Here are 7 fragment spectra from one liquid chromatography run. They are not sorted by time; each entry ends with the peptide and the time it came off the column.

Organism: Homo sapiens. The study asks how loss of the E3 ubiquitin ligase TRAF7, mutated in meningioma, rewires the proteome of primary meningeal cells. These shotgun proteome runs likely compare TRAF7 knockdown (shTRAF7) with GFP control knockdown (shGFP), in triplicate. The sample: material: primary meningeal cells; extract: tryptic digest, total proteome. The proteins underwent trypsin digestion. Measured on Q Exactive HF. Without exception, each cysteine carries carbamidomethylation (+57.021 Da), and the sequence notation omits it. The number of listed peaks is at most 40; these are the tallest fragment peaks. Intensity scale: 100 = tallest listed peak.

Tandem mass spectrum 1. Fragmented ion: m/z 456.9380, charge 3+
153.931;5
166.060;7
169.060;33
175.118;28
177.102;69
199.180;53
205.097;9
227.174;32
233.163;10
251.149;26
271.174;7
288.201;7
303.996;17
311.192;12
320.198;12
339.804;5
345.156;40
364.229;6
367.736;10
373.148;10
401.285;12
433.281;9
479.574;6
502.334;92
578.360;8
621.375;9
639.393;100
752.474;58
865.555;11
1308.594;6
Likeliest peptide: EGGFLLLHTLLR
Certainty: firm
Marked peaks:
639.393,y5
502.334,y4
177.102,internal GF-CO
752.474,y6
199.180,internal LL-CO
169.060,b2-H2O
227.174,internal LL
175.118,y1
251.149,internal LH
320.198,y5^2+
311.192,y5-H2O^2+
401.285,y3
865.555,y7
367.736,y6-H2O^2+
373.148,b4-H2O
205.097,internal GF
621.375,y5-H2O
433.281,y7^2+
288.201,y2
271.174,y2-NH3
364.229,internal LLH
RT (min): 122.9

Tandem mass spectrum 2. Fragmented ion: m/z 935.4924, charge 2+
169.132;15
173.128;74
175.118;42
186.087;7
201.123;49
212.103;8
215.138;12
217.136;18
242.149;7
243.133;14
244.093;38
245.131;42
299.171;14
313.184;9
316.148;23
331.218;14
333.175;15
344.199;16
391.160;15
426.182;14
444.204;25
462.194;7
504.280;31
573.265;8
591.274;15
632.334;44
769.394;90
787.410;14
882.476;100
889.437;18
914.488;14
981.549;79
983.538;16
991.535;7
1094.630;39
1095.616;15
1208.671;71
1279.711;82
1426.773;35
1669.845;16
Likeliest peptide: SIDQFANLVLHQTVER
Certainty: firm
Marked peaks:
882.476,y7
769.394,y6
1279.711,y11
981.549,y8
173.128,a2
1208.671,y10
201.123,b2
632.334,y5
175.118,y1
1094.630,y9
244.093,internal DQ
1426.773,y12
504.280,y4
444.204,b4
316.148,b3
889.437,b8
1669.845,y14
591.274,b5
391.160,internal DQF
299.171,internal ANL
573.265,b5-H2O
186.087,internal AN
462.194,internal DQFA
RT (min): 121.7

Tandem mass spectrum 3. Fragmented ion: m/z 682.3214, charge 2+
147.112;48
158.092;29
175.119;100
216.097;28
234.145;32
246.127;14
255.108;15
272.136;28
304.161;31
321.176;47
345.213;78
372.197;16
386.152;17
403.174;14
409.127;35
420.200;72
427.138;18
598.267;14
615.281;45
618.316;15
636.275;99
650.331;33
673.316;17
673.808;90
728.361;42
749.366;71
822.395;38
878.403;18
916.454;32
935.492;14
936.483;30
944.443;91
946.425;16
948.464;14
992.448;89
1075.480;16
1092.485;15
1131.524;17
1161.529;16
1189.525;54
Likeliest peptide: NTRNEISEMNR
Certainty: firm
Marked peaks:
175.119,y1
636.275,y5
944.443,b8
673.808,precursor-NH3^2+
992.448,y8
420.200,y3
749.366,y6
1189.525,b10
615.281,b5
728.361,b6
158.092,y1-NH3
272.136,y2-NH3
216.097,b2
878.403,y7
673.316,precursor-H2O^2+
1131.524,y9-NH3
1161.529,a10
1075.480,b9
372.197,b3
403.174,y3-NH3
RT (min): 40.8

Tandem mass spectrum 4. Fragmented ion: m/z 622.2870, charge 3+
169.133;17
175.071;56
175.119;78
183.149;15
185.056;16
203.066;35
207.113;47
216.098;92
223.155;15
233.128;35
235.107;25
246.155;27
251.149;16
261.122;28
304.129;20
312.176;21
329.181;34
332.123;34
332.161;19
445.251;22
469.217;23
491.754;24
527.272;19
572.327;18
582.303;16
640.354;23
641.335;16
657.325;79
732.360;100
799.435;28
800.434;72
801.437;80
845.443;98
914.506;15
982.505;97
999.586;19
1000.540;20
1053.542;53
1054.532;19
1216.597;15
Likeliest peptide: DSFSDPYAHICFLHR
Certainty: firm
Marked peaks:
732.360,y5
845.443,y6
982.505,y7
657.325,y10^2+
175.119,y1
175.071,a2
1053.542,y8
207.113,internal SF-CO
233.128,internal PY-CO
203.066,b2
332.123,b3-H2O
261.122,internal PY
235.107,internal SF
491.754,y7^2+
469.217,internal PYAH
312.176,y2
332.161,internal PYA
527.272,y8^2+
572.327,y4
251.149,internal HI
582.303,internal PYAHI
185.056,b2-H2O
223.155,internal HI-CO
1216.597,y9
RT (min): 99.4

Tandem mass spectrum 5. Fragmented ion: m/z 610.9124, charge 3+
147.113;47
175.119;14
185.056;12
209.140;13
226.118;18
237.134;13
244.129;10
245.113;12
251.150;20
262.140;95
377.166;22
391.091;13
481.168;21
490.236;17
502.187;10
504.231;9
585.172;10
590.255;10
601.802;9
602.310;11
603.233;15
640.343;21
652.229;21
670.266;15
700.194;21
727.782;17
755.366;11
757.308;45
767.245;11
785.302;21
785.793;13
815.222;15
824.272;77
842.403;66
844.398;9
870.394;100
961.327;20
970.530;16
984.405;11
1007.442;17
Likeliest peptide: DDDRTPGLHGDCDDDK
Certainty: firm
Marked peaks:
870.394,b8
262.140,y2
824.272,y7
842.403,a8
147.113,y1
757.308,b7
377.166,y3
481.168,y8^2+
652.229,y5
785.302,b14^2+
251.150,internal LH
961.327,y8
1007.442,b9
727.782,b13^2+
670.266,b12^2+
603.233,b5
391.091,internal DCD
245.113,y2-NH3
767.245,y6
244.129,y2-H2O
502.187,b4
590.255,b11^2+
504.231,b9^2+
RT (min): 39.7

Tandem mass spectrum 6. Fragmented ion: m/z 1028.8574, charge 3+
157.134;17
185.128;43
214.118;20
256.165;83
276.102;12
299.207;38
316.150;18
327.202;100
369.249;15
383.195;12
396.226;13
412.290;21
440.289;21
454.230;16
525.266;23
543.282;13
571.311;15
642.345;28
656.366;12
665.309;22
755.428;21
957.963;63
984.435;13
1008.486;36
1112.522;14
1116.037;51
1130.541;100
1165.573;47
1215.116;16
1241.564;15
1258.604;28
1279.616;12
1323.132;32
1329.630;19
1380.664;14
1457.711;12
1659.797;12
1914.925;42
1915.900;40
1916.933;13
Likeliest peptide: LAAAISEVVSQTPASTTQAGAPPRDTSQSDK
Certainty: firm
Marked peaks:
327.202,b4
1130.541,y10
256.165,b3
957.963,y19^2+
1116.037,y22^2+
1165.573,y23^2+
185.128,b2
1914.925,y19
299.207,a4
1008.486,y20^2+
1323.132,y26^2+
1258.604,y12
665.309,y6
440.289,b5
412.290,a5
755.428,b8
214.118,internal AAA
1329.630,y13
316.150,internal SEV
157.134,a2
1215.116,y24^2+
1241.564,y12-NH3
1112.522,y10-H2O
1457.711,y14
656.366,b7
1659.797,y16
1279.616,y25^2+
RT (min): 88.9

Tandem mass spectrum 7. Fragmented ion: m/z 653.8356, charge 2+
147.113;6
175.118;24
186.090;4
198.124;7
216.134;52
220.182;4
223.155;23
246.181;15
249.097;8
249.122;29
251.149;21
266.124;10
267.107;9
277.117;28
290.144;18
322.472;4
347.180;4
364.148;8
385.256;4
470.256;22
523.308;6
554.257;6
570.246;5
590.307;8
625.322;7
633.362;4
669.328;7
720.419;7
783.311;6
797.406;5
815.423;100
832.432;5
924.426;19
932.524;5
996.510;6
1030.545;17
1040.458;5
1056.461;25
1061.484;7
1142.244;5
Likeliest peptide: FESKPQSQEVK
Certainty: firm
Marked peaks:
815.423,y7
216.134,internal SK
249.122,a2
277.117,b2
1030.545,y9
246.181,y2
364.148,b3
590.307,y5
1061.484,b9
198.124,internal SK-H2O
147.113,y1
570.246,internal PQSQE
797.406,y7-H2O
RT (min): 35.6